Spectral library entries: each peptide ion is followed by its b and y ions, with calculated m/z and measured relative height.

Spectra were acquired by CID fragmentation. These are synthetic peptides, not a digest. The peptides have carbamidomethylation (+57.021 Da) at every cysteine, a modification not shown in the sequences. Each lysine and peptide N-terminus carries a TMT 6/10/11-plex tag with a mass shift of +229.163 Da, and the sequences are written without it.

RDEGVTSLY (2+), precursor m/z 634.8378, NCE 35
[182.081, 106] (y1)
[295.165, 1064] (y2)
[344.185, 851] (b4^2)
[382.197, 213] (y3)
[386.271, 532] (b1)
[393.719, 1277] (b5^2)
[444.243, 2128] (b6^2)
[483.245, 319] (y4)
[487.759, 6914] (b7^2)
[501.298, 5107] (b2)
[544.301, 10000] (b8^2)
[582.313, 213] (y5)
[687.362, 425] (b4)
[768.377, 638] (y7)
[786.431, 1809] (b5)
[887.478, 851] (b6)
[974.510, 1702] (b7)
[1087.594, 1064] (b8)

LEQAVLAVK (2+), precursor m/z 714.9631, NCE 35
[343.254, 2678] (b1)
[376.276, 6606] (y1)
[472.297, 5537] (b2)
[475.344, 4644] (y2)
[546.381, 6431] (y3)
[600.355, 4644] (b3)
[659.465, 10000] (y4)
[671.393, 7681] (b4)
[758.534, 5181] (y5)
[770.461, 9819] (b5)
[829.571, 4465] (y6)
[883.545, 6431] (b6)
[954.582, 5894] (b7)
[957.629, 4285] (y7)
[1053.651, 3928] (b8)
[1086.672, 3928] (y8)

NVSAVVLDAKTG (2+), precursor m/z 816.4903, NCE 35
[344.213, 2800] (b1)
[417.250, 100] (y6^2)
[443.282, 2700] (b2)
[516.319, 200] (y8^2)
[530.314, 2600] (b3)
[534.345, 1200] (y3)
[601.351, 3501] (b4)
[605.382, 10000] (y4)
[644.887, 200] (y11^2)
[700.419, 7100] (b5)
[720.409, 2700] (y5)
[728.450, 7300] (b10^2)
[778.974, 200] (b11^2)
[799.488, 4199] (b6)
[833.493, 2100] (y6)
[912.572, 1100] (b7)
[932.561, 3101] (y7)
[1027.599, 4199] (b8)
[1031.630, 1400] (y8)
[1098.636, 400] (b9)
[1102.667, 800] (y9)
[1189.699, 1500] (y10)
[1288.767, 300] (y11)

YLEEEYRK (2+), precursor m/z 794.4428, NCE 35
[376.276, 3999] (y1)
[393.234, 2800] (b1)
[412.745, 200] (y4^2)
[477.266, 900] (y5^2)
[506.318, 1899] (b2)
[532.377, 500] (y2)
[541.788, 200] (y6^2)
[598.330, 500] (y7^2)
[606.809, 1801] (b7^2)
[635.360, 4299] (b3)
[695.440, 7700] (y3)
[764.403, 10000] (b4)
[824.483, 2400] (y4)
[893.445, 7100] (b5)
[953.525, 3000] (y5)
[1056.509, 900] (b6)
[1082.568, 2100] (y6)
[1195.652, 3000] (y7)
[1212.610, 2600] (b7)

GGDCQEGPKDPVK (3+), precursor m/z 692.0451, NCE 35
[376.276, 900] (y1)
[459.240, 1300] (b3)
[571.371, 600] (y6^2)
[572.397, 5601] (y3)
[599.882, 2000] (y7^2)
[619.271, 100] (b4)
[664.403, 400] (y8^2)
[747.329, 100] (b5)
[751.869, 10000] (b10^2)
[800.396, 200] (b11^2)
[808.448, 1400] (y10^2)
[849.930, 500] (b12^2)
[876.372, 900] (b6)
[933.393, 200] (b7)
[1044.682, 300] (y5)
[1502.731, 100] (b10)

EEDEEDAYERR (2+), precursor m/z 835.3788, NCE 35
[331.220, 1400] (y2)
[347.685, 100] (y5^2)
[359.213, 900] (b1)
[460.263, 400] (y3)
[488.255, 1400] (b2)
[534.241, 300] (y8^2)
[591.755, 200] (y9^2)
[603.282, 8101] (b3)
[623.326, 200] (y4)
[656.276, 1100] (y10^2)
[694.363, 8398] (y5)
[732.325, 1100] (b4)
[748.323, 2400] (b10^2)
[809.390, 1500] (y6)
[861.368, 2100] (b5)
[938.433, 700] (y7)
[976.394, 10000] (b6)
[1047.432, 500] (b7)
[1067.475, 4099] (y8)
[1182.502, 800] (y9)
[1210.495, 600] (b8)
[1311.545, 700] (y10)
[1339.537, 2200] (b9)
[1495.639, 5098] (b10)

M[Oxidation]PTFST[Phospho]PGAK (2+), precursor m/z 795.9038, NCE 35
[376.276, 700] (y1)
[377.206, 1000] (b1)
[447.313, 300] (y2)
[601.387, 10000] (y4)
[607.805, 100] (y9^2)
[722.374, 300] (b4)
[809.406, 100] (b5)
[869.433, 100] (y6)
[990.421, 200] (b6)
[1016.502, 100] (y7)
[1117.549, 200] (y8)
[1144.495, 100] (b8)
[1214.602, 800] (y9)
[1215.532, 800] (b9)

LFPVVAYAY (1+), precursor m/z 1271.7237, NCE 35
[490.323, 2600] (b2)
[586.287, 100] (y5)
[587.375, 400] (b3)
[685.356, 100] (y6)
[686.444, 2600] (b4)
[782.408, 800] (y7)
[785.512, 5400] (b5)
[856.549, 6299] (b6)
[929.477, 800] (y8)
[1019.613, 7300] (b7)
[1090.650, 10000] (b8)

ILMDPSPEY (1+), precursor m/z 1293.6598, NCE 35
[408.177, 100] (y3)
[456.338, 700] (b2)
[587.379, 800] (b3)
[592.261, 200] (y5)
[702.406, 10000] (b4)
[799.459, 200] (b5)
[886.491, 1400] (b6)
[951.413, 200] (y8)
[983.543, 100] (b7)
[1112.586, 1700] (b8)